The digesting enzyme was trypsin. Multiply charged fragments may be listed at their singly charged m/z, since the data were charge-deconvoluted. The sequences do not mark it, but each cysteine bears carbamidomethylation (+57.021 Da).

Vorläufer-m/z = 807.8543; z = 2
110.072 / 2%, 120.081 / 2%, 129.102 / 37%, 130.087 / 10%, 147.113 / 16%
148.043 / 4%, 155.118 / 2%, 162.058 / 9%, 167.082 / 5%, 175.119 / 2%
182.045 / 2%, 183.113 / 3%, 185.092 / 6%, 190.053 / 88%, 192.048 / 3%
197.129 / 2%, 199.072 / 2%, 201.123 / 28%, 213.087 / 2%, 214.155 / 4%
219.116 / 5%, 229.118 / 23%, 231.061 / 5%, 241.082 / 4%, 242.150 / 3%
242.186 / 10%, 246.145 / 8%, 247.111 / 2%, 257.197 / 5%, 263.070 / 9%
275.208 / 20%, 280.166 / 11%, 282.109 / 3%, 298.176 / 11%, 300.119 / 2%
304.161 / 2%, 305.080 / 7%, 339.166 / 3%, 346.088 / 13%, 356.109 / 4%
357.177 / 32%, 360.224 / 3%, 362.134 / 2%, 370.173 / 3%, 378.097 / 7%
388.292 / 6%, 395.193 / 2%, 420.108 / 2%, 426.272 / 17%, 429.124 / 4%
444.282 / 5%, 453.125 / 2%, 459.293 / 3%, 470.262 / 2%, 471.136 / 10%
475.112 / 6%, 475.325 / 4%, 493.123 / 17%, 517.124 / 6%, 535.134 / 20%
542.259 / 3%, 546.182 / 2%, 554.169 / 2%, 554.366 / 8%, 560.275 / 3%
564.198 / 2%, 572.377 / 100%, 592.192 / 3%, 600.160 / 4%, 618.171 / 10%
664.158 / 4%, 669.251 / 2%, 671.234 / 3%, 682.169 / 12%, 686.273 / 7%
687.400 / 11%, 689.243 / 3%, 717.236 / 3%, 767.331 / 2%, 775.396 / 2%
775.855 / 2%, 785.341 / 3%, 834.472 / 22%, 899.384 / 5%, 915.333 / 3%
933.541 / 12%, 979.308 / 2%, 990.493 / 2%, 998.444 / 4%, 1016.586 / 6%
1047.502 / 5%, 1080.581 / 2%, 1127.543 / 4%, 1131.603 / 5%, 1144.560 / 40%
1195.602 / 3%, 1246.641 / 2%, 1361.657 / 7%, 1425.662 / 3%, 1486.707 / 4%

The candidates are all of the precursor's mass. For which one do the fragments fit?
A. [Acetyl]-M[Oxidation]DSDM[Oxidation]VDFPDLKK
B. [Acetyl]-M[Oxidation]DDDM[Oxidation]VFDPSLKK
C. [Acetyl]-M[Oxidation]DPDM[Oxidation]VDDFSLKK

The answer is B. For the b and y ions, the match counts are 6 for A, 16 for B and 7 for C.

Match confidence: firm
Matched peaks: 572.377 (y5+), 190.053 (b1+), 129.102 (y1-H2O+), 201.123 (SL internal), 834.472 (y7+), 535.134 (b4+), 275.208 (y2+), 493.123 (DDDM[Oxidation] internal), 426.272 (PSLK internal), 147.113 (y1+), 346.088 (DDD internal), 933.541 (y8+), 682.169 (b5+), 280.166 (PSL-H2O internal), 687.400 (y6+), 298.176 (PSL internal), 242.186 (LK internal), 130.087 (y1-NH3+), 471.136 (b4-CH4SO+), 618.171 (b5-CH4SO+), 263.070 (DM[Oxidation] internal), 162.058 (a1+), 554.366 (y5-H2O+), 1361.657 (y12-CH4SO+), 305.080 (b2+), 378.097 (DDM[Oxidation] internal), 388.292 (y3+), 185.092 (PS internal), 517.124 (b4-H2O+), 1131.603 (y10-CH4SO+), 257.197 (y2-H2O+), 219.116 (M[Oxidation]V-CO internal), 167.082 (PS-H2O internal), 231.061 (DD internal), 664.158 (b5-H2O+), 356.109 (b3-CH4SO+), 475.325 (y4+), 241.082 (b2-CH4SO+), 282.109 (DPS-H2O internal), 717.236 (b6-CH4SO+), 1195.602 (y10+), 183.113 (SL-H2O internal), 1425.662 (y12+), 213.087 (DP internal), 120.081 (F immonium), 420.108 (b3+), 1080.581 (y9+), 247.111 (M[Oxidation]V internal), 300.119 (DPS internal), 775.855 (p-CH4SO++)